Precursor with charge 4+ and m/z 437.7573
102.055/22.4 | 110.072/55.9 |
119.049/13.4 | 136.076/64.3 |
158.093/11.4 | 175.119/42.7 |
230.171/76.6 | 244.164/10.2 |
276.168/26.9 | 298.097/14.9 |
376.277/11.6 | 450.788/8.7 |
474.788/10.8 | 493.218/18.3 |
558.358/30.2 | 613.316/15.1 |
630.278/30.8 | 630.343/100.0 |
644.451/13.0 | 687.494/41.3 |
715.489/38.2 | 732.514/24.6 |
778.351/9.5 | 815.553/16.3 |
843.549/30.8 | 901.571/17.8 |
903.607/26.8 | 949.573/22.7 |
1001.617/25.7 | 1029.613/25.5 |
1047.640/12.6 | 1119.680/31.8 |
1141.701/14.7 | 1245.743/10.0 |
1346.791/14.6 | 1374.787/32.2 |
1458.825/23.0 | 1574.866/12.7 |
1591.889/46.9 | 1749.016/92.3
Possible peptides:
#1 [+229.1629]-REDAVSK[+229.1629]EVTR: firm
Theoretical neutral mass: 1746.9994 Da; Mass error: +0.4 ppm; Share of listed intensity explained: 28%; Neutral mass: 1747.000 Da; Residues whose order the peaks leave open: R1-D3, S6-V9
Assignments:
102.055/22.4 [immonium E] | 110.072/55.9 [?] |
119.049/13.4 [?] | 136.076/64.3 [?] |
158.093/11.4 [y1-NH3] | 175.119/42.7 [y1] |
230.171/76.6 [intact tag] | 244.164/10.2 [?] |
276.168/26.9 [y2] | 298.097/14.9 [?] |
376.277/11.6 [?] | 450.788/8.7 [?] |
474.788/10.8 [y6^2] | 493.218/18.3 [?] |
558.358/30.2 [?] | 613.316/15.1 [b3-NH3] |
630.278/30.8 [?] | 630.343/100.0 [b3] |
644.451/13.0 [?] | 687.494/41.3 [?] |
715.489/38.2 [?] | 732.514/24.6 [?] |
778.351/9.5 [?] | 815.553/16.3 [?] |
843.549/30.8 [?] | 901.571/17.8 [?] |
903.607/26.8 [?] | 949.573/22.7 [?] |
1001.617/25.7 [?] | 1029.613/25.5 [?] |
1047.640/12.6 [y7] | 1119.680/31.8 [?] |
1141.701/14.7 [?] | 1245.743/10.0 [?] |
1346.791/14.6 [?] | 1374.787/32.2 [?] |
1458.825/23.0 [?] | 1574.866/12.7 [?] |
1591.889/46.9 [?] | 1749.016/92.3 [?]

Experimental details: Sample source (organism): Homo sapiens. Recorded for this sample: strain: iPSC line with NKX2-1 GFP and SFTPC tdTomato reporters; material: iPSC-derived alveolar epithelial type 2 cells; genotype: doxycycline-inducible KRAS G12D in AAVS1; extract: whole proteome; tmt mix: doxycycline vs vehicle. The proteins had been digested by trypsin. MS/MS acquired on Q Exactive HF-X. These are deconvoluted peaks, so an ion of higher charge, the precursor included, can appear at its 1+ m/z.